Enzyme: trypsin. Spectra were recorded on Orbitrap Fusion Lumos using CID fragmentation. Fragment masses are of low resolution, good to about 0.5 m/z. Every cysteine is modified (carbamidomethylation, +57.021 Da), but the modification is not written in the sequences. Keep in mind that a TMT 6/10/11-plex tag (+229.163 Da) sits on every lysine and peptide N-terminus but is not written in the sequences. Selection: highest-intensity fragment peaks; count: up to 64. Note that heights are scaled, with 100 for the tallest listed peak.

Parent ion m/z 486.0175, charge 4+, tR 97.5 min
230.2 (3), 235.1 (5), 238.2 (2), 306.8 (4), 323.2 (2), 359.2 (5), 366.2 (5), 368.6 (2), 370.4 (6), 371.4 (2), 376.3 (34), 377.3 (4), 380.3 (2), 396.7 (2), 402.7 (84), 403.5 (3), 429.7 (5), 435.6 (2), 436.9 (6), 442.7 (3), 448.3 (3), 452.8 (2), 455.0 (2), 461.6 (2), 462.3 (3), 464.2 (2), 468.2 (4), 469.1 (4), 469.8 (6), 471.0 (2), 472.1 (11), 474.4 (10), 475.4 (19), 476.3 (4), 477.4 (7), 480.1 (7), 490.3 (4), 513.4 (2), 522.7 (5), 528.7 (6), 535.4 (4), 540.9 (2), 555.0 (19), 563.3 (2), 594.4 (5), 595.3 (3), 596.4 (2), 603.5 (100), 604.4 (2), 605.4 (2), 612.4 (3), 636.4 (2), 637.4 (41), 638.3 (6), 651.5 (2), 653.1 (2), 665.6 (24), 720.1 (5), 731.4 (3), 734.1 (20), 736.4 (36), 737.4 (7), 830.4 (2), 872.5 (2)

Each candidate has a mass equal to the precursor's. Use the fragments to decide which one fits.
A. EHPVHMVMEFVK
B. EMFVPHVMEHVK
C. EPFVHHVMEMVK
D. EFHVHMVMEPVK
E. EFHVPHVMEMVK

Candidate B: EMFVPHVMEHVK.

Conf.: very strong, 99%
Matched peaks:
- 603.5: y8^2
- 402.7: y8^3
- 637.4: b3
- 736.4: b4
- 376.3: y1
- 665.6: b9^2
- 734.1: b10^2
- 555.0: y7^2
- 475.4: y2
- 737.4: b4 13C
- 638.3: b3 13C
- 535.4: b7^2
- 490.3: b2
- 476.3: y2 13C
- 377.3: y1 13C
- 612.4: y3
- 462.3: a2
- 653.1: y9^2
- 872.5: y5